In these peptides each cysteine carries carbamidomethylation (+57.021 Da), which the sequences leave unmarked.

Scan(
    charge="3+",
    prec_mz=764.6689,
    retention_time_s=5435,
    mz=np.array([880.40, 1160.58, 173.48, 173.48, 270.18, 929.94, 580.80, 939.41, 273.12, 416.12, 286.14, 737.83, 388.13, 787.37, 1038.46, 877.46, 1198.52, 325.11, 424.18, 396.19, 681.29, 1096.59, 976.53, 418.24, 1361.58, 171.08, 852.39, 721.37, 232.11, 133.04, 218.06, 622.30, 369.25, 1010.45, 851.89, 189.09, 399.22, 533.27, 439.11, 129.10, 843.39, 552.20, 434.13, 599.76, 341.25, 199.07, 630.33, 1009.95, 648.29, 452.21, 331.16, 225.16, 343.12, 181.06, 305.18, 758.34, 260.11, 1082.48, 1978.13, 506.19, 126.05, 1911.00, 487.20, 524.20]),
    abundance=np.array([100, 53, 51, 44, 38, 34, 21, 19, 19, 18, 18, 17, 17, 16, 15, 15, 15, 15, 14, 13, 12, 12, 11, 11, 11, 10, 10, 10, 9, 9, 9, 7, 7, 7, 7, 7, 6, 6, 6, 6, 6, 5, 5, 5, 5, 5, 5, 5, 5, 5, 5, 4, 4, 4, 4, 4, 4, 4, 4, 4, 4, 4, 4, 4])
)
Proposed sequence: ESGCVGEVLYCVYQDDRDK
Conf.: 99%
Other contenders: none
Modified residues: only the fixed ones
Backbone bonds with an ion: 13 of 18
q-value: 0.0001
Source protein: Metal-dependent protein hydrolase (CHLRE_02g118900v5, A0A2K3E3H5)
Protein positions: 239-257
Residues whose order the peaks leave open: E1-S2, C11-V12, Y13-Q14, R17-K19
Fragment ions: 129.10 = y1-H2O, 133.04 = C(cam) immonium, 189.09 = a2, 199.07 = b2-H2O, 286.14 = int(VGE), 399.22 = int(GEVL), 416.12 = b4-H2O, 418.24 = y3, 434.13 = b4, 533.27 = y4, 599.76 = y9++, 648.29 = y5, 681.29 = y10++, 737.83 = y11++, 758.34 = y6-H2O, 787.37 = y12++, 851.89 = y13++, 852.39 = y13++ 13C, 880.40 = y14++, 929.94 = y15++, 939.41 = y7, 1009.95 = y16++, 1010.45 = y16++ 13C, 1038.46 = y17++, 1198.52 = y9, 1361.58 = y10

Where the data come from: The sample was obtained from Chlamydomonas reinhardtii. Recorded for this sample: material: soluble secretome of mating gametes; extract: SDS-PAGE gel slice, tryptic digest. Peptides were produced with trypsin as the protease. Acquisition details: instrument Orbitrap Fusion, fragmentation HCD.